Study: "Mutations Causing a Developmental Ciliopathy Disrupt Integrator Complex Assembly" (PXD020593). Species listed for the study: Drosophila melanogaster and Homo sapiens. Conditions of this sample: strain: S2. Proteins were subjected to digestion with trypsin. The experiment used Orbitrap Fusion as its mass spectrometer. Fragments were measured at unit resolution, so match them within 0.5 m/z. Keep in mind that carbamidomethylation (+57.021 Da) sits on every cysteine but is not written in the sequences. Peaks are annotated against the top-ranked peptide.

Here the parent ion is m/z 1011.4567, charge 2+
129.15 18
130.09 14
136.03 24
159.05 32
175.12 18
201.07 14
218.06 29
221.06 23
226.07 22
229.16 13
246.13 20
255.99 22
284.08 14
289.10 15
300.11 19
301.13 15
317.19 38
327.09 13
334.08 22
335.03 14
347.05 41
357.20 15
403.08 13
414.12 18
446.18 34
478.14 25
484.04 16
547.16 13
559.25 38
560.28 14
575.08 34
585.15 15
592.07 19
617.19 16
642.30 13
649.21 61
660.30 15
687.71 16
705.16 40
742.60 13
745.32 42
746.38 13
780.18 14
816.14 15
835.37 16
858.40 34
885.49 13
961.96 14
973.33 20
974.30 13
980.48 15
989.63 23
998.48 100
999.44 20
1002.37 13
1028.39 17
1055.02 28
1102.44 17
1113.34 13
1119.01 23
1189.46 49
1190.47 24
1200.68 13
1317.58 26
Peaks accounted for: [(175.12, "y(1)"), (246.13, "y(2)"), (317.19, "y(3)"), (446.18, "y(4)"), (559.25, "y(5)"), (745.32, "y(6)"), (858.40, "y(7)"), (973.33, "y(8)"), (1102.44, "y(9)"), (1189.46, "y(10)"), (1317.58, "y(11)"), (218.06, "b(2)"), (347.05, "b(3)"), (478.14, "b(4)"), (592.07, "b(5)"), (705.16, "b(6)"), (300.11, "y(3)-NH3"), (575.08, "b(5)-NH3"), (1002.37, "precursor-H2O²⁺"), (159.05, "Imm-W"), (560.28, "y(5) 13C"), (746.38, "y(6) 13C"), (974.30, "y(8) 13C"), (1190.47, "y(10) 13C")]
Matches:
#1 GCEMNIQSEDLWLEAAR: almost certain, 99%
PTMs: only the fixed ones; Monoisotopic mass: 2020.8983 Da; Error: +0.3 ppm; Explained intensity: 45%; Bond coverage: 15 of 16; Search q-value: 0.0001; Source protein: Pre-mRNA-processing factor 6 (Prp6, Q9VVU6); Position in protein: 325-341; Protein's organism: Drosophila melanogaster; Precursor neutral mass: 2020.899 Da; Residues the ladder does not order: G1-C2